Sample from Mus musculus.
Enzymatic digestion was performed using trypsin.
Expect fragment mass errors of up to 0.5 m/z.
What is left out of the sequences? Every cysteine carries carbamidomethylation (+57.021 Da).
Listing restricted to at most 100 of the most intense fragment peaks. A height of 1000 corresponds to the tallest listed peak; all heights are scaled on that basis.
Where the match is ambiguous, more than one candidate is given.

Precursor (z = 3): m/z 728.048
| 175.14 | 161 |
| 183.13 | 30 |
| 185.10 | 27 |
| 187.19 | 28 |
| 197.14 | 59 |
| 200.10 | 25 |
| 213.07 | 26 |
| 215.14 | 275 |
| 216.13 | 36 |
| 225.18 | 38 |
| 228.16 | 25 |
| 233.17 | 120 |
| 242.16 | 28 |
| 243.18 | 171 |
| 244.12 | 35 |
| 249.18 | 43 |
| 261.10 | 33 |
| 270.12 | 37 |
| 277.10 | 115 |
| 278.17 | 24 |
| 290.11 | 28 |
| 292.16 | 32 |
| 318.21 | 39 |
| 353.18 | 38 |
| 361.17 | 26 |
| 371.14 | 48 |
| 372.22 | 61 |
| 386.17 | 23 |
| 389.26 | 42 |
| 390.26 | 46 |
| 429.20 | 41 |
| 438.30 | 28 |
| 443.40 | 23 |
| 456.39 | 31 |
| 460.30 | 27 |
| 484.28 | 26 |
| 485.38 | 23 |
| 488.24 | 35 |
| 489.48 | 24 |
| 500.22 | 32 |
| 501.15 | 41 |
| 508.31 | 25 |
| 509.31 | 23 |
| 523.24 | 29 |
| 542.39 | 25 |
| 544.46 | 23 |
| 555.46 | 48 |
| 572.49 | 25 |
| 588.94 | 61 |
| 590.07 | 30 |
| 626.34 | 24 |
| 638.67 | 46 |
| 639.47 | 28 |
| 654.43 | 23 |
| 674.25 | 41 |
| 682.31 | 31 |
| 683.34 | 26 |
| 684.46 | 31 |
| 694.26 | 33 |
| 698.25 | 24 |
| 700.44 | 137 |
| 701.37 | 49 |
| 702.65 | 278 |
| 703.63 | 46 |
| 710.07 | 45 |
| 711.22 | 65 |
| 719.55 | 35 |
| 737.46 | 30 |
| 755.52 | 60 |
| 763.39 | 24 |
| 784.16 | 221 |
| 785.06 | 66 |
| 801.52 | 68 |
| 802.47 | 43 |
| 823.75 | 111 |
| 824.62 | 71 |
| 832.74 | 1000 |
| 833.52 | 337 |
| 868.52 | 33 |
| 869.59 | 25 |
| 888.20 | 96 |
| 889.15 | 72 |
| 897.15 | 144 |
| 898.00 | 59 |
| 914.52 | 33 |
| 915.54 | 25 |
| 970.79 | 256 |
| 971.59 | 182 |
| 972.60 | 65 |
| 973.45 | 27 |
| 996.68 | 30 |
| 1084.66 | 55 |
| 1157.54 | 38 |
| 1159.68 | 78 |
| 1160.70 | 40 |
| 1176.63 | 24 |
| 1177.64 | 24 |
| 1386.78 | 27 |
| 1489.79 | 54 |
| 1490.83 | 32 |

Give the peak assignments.
175.14: y1 +R | 290.11: y2 +D | 1176.63: y9 | 588.94: y9++ | 702.65: y12++ +GAV | 784.16: y13++ +Y | 832.74: y14++ +P | 897.15: y15++ +E | 970.79: y16++ +F | 243.18: b2 +EL | 390.26: b3 +F | 888.20: y15-H2O++ | 372.22: b3-H2O | 215.14: a2 | 823.75: y14-H2O++ or y14-NH3++

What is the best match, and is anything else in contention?
ELFEPYGAVYQINVLRDR
Match confidence: 99%
Other candidates: n/a

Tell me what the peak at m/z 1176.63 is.
m/z 1176.63 is labelled y9, which refers to the last 9 residues (YQINVLRDR), charge 1+.

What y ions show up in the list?
y1, y2, y9, y12, y13, y14, y15 and y16.

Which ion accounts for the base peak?
The annotation at m/z 832.74 is y14++, which stands for the last 14 residues (PYGAVYQINVLRDR), charge 2+.

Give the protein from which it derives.
CUGBP Elav-like family member 2 (Celf2, Q9Z0H4), residues 58 to 75.